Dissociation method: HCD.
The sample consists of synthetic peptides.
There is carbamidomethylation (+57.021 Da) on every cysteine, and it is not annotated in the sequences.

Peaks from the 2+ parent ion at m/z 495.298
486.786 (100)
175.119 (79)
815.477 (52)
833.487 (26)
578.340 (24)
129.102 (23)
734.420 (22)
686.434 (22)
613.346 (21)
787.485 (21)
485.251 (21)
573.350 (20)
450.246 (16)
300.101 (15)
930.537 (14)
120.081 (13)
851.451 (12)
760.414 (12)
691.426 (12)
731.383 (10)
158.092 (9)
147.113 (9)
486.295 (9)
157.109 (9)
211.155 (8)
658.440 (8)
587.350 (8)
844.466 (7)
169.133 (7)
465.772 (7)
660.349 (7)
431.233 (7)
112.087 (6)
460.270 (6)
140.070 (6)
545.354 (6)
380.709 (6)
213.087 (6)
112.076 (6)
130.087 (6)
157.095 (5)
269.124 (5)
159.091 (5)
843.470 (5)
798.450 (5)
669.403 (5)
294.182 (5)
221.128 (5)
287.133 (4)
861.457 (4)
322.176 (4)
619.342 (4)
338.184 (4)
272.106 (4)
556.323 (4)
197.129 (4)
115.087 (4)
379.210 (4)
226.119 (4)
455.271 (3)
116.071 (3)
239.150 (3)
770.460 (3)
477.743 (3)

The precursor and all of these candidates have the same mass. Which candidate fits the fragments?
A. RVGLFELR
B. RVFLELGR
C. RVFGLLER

C fits best.

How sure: 99%
Fragment assignments: [(486.786, "precursor-17(2+)"), (175.119, "y1"), (815.477, "b7"), (833.487, "y7"), (734.420, "y6"), (686.434, "b6"), (787.485, "a7"), (573.350, "b5"), (120.081, "imm. F"), (158.092, "y1-17"), (486.295, "precursor-18(2+)"), (157.109, "y1-18"), (658.440, "a6"), (587.350, "y5"), (112.087, "imm. R-17"), (460.270, "b4"), (545.354, "a5"), (798.450, "b7-17"), (669.403, "b6-17"), (294.182, "y5(2+)"), (287.133, "y2-17"), (556.323, "b5-17"), (239.150, "b2-17")]